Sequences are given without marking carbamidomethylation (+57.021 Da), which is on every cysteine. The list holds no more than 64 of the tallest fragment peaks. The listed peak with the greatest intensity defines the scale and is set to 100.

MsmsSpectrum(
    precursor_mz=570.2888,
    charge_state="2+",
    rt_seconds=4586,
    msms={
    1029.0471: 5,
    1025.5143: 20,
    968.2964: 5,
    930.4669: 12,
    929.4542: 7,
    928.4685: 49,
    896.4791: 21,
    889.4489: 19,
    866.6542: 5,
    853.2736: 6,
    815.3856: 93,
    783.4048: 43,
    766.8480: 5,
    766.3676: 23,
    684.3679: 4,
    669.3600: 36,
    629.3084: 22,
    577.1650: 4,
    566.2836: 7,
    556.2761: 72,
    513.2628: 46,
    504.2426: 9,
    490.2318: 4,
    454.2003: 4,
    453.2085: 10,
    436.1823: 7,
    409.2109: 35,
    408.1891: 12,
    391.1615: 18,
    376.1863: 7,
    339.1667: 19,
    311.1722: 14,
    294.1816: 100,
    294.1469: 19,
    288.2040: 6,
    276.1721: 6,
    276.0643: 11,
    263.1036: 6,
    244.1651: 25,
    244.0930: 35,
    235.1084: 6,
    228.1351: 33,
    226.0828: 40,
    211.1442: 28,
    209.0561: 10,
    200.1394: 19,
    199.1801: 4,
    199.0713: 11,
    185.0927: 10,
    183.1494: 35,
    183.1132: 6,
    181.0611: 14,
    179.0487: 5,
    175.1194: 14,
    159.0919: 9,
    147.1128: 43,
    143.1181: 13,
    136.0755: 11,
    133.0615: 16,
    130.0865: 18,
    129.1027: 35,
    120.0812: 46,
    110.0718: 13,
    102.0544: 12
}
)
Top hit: ENLNIFDFK, confident, 99%
Monoisotopic mass: 1138.5659 Da
Precursor error: -2.5 ppm
Share of listed intensity explained: 48%
Bonds covered: 7 of 8
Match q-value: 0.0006
Protein match: Aldo-keto reductase on Y, isoform D (ARY, D2A6K3)
Organism: Drosophila melanogaster
Order taken from the database: E1-N2
Labelled peaks: 102.0544 is a1; 120.0812 is Imm-F; 129.1027 is y1-18; 130.0865 is y1-17; 147.1128 is y1; 200.1394 is NL-28 internal; 226.0828 is b2-18; 228.1351 is NL internal; 235.1084 is FD-28 internal; 244.0930 is b2; 263.1036 is FD internal; 276.1721 is y2-18; 294.1816 is y2; 339.1667 is b3-18; 376.1863 is IFD internal; 409.2109 is y3; 453.2085 is b4-18; 490.2318 is NIFD internal; 556.2761 is y4; 669.3600 is y5; 783.4048 is y6
Likely also present: LPLWQYYR/2 at m/z 569.81, with 175.1194 is y1; 211.1442 is b2; 629.3084 is y4; 815.3856 is y5; 928.4685 is y6; 1025.5143 is y7

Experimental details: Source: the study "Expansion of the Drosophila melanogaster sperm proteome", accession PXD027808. Species sampled: Drosophila melanogaster. Protease used: trypsin. Note that the instrument was Q Exactive.